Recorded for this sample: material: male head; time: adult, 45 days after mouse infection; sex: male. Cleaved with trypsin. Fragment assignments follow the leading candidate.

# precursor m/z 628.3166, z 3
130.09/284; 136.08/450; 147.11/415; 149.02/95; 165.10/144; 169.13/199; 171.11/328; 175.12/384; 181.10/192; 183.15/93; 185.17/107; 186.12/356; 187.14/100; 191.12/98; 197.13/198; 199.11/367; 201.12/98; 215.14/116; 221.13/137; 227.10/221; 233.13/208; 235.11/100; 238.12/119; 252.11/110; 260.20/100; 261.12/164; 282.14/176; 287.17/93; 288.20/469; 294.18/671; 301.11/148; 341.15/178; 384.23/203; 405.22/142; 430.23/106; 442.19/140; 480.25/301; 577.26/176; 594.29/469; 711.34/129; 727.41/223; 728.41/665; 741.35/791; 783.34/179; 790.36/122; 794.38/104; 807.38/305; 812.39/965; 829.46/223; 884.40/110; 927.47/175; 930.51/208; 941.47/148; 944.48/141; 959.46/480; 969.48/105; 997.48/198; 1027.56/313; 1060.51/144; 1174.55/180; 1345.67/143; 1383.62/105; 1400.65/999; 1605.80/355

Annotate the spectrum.
* 147.11 = y1 +K
* 294.18 = y2 +F
* 480.25 = y4 +GE
* 594.29 = y5 +N
* 741.35 = y6 +F
* 812.39 = y7 +A
* 959.46 = y8 +F
* 1060.51 = y9 +T
* 1174.55 = y10 +N
* 1400.65 = y12 +PE
* 197.13 = b2 +VP
* 130.09 = y1-NH3
* 405.22 = y3-H2O
* 577.26 = y5-NH3
* 794.38 = y7-H2O
* 1383.62 = y12-NH3
* 169.13 = a2
* 171.11 = internal-PT-CO
* 181.10 = internal-PT-H2O
* 186.12 = internal-GK
* 199.11 = internal-PT
* 227.10 = internal-PE
* 287.17 = internal-TGK
* 301.11 = internal-NGE
* 341.15 = internal-PEN
* 384.23 = internal-PTGK
* 442.19 = internal-PENT

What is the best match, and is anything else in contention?
VPTGKPENTFAFNGEFK - confident

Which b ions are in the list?
b2.

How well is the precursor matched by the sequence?
The mass error is +1.0 ppm, as the calculated m/z is 628.3160.